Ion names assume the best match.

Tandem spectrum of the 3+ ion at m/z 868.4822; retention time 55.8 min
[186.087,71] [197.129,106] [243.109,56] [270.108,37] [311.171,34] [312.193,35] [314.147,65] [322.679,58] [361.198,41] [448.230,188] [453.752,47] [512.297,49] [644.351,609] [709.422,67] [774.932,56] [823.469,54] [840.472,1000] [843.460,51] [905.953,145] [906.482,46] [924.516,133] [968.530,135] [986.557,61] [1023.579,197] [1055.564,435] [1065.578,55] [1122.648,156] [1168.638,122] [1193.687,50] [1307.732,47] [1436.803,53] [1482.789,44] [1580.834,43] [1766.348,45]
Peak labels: 361.198 -> y(2) +WR, 448.230 -> y(3) +S, 644.351 -> y(5) +PV, 322.679 -> y(5)^2+, 840.472 -> y(7) +PV, 968.530 -> y(8) +Q, 1055.564 -> y(9) +S, 1168.638 -> y(10) +L, 1580.834 -> y(15), 709.422 -> b(7), 823.469 -> b(8) +N, 924.516 -> b(9) +T, 1023.579 -> b(10) +V, 512.297 -> b(10)^2+, 1122.648 -> b(11) +V, 1193.687 -> b(12) +A, 1307.732 -> b(14) +GG, 774.932 -> b(16)^2+ +QL, 453.752 -> b(9)-H2O^2+, 186.087 -> int. GQ, 197.129 -> int. PV, 243.109 -> int. GGQ, 270.108 -> int. PGD, 314.147 -> int. AGGQ
Proposed sequence: KPGDVIVNTVVAGGQLSQPVPVSWR
Confidence: near certain, 99%
Other possibilities: none found
Formula: C117H191N33O34
Calculated monoisotopic mass: 2602.4231 Da
Error: +0.6 ppm
Backbone bonds with an ion: 14 of 24
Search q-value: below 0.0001
From protein: Organic solvent resistance transport system Ttg2D protein (CCNA_03807, A0A0H3CD94)
Residues: 142-166

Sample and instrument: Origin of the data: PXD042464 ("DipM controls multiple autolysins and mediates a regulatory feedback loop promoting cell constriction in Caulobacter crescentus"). Biological source: Caulobacter vibrioides. Sample details: strain: NA1000 derivative; material: cells; extract: anti-FLAG co-immunoprecipitation after formaldehyde crosslinking. Digestion protease: trypsin. Fragment spectra were generated by HCD and measured on Q Exactive Plus.